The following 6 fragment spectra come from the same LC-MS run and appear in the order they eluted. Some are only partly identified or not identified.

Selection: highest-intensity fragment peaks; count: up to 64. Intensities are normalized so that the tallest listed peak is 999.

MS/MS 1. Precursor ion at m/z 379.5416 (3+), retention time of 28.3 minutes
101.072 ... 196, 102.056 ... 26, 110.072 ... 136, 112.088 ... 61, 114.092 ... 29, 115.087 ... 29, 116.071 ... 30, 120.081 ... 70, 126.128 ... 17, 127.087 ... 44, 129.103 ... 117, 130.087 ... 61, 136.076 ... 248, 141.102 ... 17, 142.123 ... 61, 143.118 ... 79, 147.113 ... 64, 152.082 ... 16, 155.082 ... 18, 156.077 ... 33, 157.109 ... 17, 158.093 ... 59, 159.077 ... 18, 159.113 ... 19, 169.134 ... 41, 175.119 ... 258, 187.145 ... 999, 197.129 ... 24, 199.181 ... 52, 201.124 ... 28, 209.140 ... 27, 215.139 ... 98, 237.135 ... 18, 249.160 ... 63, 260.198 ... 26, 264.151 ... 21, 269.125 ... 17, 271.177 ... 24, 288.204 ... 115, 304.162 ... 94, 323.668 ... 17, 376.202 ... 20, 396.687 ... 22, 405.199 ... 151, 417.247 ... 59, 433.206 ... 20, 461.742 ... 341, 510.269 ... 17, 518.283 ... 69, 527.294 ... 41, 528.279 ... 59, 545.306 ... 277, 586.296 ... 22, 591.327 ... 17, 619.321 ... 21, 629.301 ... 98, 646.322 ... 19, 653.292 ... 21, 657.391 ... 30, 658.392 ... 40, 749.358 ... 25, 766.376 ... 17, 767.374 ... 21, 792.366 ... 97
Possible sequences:
#1 TLIYGD(+57.02)NKR (0.60)
#2 TLIYGDNK(+57.02)R (0.10)
Same sequence; the site is what is uncertain.
Observed mass: 1135.603 Da
Fragment assignments for the first candidate: 112.088 -> imm. R-NH3 | 136.076 -> imm. Y | 157.109 -> y1-H2O | 158.093 -> y1-NH3 | 175.119 -> y1 | 187.145 -> a2 | 197.129 -> b2-H2O | 215.139 -> b2 | 323.668 -> y5++ | 396.687 -> y6-NH3++ | 405.199 -> y6++ | 461.742 -> y7++ | 518.283 -> y8++ | 629.301 -> y5-NH3 | 646.322 -> y5 | 792.366 -> y6-NH3

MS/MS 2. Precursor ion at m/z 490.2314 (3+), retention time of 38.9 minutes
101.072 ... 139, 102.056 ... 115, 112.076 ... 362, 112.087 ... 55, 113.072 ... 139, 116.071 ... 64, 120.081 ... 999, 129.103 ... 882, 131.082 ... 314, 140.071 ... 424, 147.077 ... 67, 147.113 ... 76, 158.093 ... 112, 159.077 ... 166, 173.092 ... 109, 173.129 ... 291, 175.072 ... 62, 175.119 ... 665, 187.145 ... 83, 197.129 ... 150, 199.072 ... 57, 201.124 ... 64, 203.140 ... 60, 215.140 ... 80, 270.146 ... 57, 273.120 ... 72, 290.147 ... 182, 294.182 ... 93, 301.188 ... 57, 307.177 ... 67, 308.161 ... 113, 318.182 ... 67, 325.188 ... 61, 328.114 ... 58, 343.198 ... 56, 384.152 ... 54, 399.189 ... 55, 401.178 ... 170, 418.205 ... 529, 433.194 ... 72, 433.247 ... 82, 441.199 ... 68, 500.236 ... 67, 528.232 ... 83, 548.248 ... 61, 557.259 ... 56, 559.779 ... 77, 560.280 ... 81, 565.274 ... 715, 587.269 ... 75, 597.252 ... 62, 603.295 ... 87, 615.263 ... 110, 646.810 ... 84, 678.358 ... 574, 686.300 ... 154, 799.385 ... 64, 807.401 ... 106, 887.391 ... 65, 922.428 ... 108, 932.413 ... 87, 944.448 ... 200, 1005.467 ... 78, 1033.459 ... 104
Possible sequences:
#1 (+57.02)-ASSIMDELFQDR (0.25)
#2 ASSIM(+57.02)DELFQDR (0.20)
Same sequence; the site is what is uncertain.
Observed mass: 1467.672 Da
Fragment assignments for the first candidate: 101.072 -> a1 | 102.056 -> imm. E | 112.087 -> imm. R-NH3 | 120.081 -> imm. F | 147.077 -> int. SS-CO | 158.093 -> y1-NH3 | 173.129 -> int. SI-CO | 175.072 -> int. SS | 175.119 -> y1 | 201.124 -> int. SI | 273.120 -> y2-NH3 | 290.147 -> y2 | 401.178 -> y3-NH3 | 418.205 -> y3 | 548.248 -> y4-NH3 | 565.274 -> y4 | 678.358 -> y5 | 807.401 -> y6 | 922.428 -> y7 | 1033.459 -> b9-H2O

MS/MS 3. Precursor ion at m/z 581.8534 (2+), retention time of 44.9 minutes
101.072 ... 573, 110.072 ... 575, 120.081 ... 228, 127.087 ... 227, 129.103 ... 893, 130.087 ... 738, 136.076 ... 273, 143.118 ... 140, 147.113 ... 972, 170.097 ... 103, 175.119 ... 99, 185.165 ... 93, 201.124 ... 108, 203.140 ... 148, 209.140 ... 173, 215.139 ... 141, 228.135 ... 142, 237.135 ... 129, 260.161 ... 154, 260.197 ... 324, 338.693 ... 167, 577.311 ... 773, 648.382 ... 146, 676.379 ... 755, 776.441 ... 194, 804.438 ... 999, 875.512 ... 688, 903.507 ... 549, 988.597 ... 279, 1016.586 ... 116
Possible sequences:
#1 (+57.02)-RYSLVQVIK (0.50)
Observed mass: 1161.692 Da
Fragment assignments: 101.072 -> imm. Q | 129.103 -> y1-H2O | 130.087 -> y1-NH3 | 136.076 -> imm. Y | 147.113 -> y1 | 201.124 -> int. SL | 228.135 -> int. VQ | 260.197 -> y2 | 338.693 -> b5++ | 577.311 -> b4 | 648.382 -> a5 | 676.379 -> b5 | 776.441 -> a6 | 804.438 -> b6 | 875.512 -> a7 | 903.507 -> b7 | 988.597 -> a8 | 1016.586 -> b8

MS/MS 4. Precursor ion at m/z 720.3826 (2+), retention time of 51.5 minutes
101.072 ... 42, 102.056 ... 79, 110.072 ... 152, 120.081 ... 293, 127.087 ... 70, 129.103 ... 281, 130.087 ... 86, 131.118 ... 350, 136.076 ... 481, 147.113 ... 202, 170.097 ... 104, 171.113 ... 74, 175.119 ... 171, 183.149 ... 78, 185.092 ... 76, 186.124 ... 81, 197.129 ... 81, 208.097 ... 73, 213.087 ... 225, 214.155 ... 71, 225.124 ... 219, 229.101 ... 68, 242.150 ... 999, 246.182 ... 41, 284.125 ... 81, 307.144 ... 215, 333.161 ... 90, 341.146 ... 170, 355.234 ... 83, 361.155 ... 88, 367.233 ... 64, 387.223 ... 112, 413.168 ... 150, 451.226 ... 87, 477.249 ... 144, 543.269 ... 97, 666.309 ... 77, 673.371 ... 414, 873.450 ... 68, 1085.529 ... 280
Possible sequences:
#1 LQLPDAEPVGIC(+57.02)K (0.99)
Chemical formula: C63H106N16O20S | Error: +1.1 ppm | Bonds covered: 7 of 12 | Protein: Fetuin B (FETUB, F6RRV1) | Observed mass: 1438.751 Da | Termini: one end was not made by the enzyme
Fragment assignments: 101.072 -> imm. Q | 102.056 -> imm. E | 129.103 -> y1-H2O | 130.087 -> y1-NH3 | 147.113 -> y1 | 171.113 -> int. GI | 185.092 -> int. PD-CO | 197.129 -> int. PV | 213.087 -> int. PD | 214.155 -> a2 | 225.124 -> b2-NH3 | 242.150 -> b2 | 284.125 -> int. PDA | 307.144 -> y2 | 355.234 -> b3 | 367.233 -> int. PVGI | 413.168 -> int. PDAE | 477.249 -> y4 | 543.269 -> y10++ | 673.371 -> y6 | 873.450 -> y8 | 1085.529 -> y10

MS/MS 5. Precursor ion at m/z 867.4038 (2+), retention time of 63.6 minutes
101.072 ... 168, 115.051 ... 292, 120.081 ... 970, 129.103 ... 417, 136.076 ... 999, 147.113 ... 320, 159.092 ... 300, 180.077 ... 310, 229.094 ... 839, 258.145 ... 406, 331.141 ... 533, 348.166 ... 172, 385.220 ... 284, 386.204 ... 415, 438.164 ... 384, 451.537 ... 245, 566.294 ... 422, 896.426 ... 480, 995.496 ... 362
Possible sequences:
#1 GGNFESFVGSWYQQK (0.90)
Chemical formula: C80H108N20O24 | Error: +4.9 ppm | Bonds covered: 6 of 14 | Observed mass: 1732.793 Da
Fragment assignments: 101.072 -> imm. Q | 115.051 -> b2 | 120.081 -> imm. F | 129.103 -> y1-H2O | 136.076 -> imm. Y | 147.113 -> y1 | 159.092 -> imm. W | 229.094 -> b3 | 258.145 -> y2-NH3 | 331.141 -> int. GSW | 385.220 -> y3-H2O | 386.204 -> y3-NH3 | 566.294 -> y4 | 896.426 -> y7 | 995.496 -> y8

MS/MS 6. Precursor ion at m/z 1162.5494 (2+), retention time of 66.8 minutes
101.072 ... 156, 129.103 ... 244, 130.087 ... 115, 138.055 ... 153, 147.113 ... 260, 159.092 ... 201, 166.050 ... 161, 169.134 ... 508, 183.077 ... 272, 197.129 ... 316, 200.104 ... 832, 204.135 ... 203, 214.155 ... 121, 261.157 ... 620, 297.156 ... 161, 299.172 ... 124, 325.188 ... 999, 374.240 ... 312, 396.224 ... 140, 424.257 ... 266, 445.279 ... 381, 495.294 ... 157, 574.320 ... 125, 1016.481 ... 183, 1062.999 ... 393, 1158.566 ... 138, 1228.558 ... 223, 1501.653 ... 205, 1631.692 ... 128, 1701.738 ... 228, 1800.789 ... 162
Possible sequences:
#1 AQPVQVAEGSEPDSFWEALGGK + a sodium ion in place of a proton (+21.982 Da) (site open) (0.90)
Observed mass: 2323.084 Da
Fragment assignments: 101.072 -> imm. Q | 129.103 -> y1-H2O | 130.087 -> y1-NH3 | 147.113 -> y1 | 159.092 -> imm. W | 169.134 -> int. PV-CO | 183.077 -> b2-NH3 | 197.129 -> int. PV | 200.104 -> b2 | 204.135 -> y2 | 261.157 -> y3 | 297.156 -> b3 | 299.172 -> int. QVA | 325.188 -> int. QPV | 374.240 -> y4 | 396.224 -> b4 | 424.257 -> int. PVQV | 445.279 -> y5 | 495.294 -> int. PVQVA | 1016.481 -> y9 | 1062.999 -> y20++ | 1228.558 -> y11 | 1501.653 -> y14 | 1701.738 -> y16

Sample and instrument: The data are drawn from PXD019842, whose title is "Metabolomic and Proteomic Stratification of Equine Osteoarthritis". The sample was sourced from Equus caballus. The sample: material: synovial fluid; extract: ProteoMiner depleted. The sample was digested using trypsin. Instrument for these spectra: Q Exactive.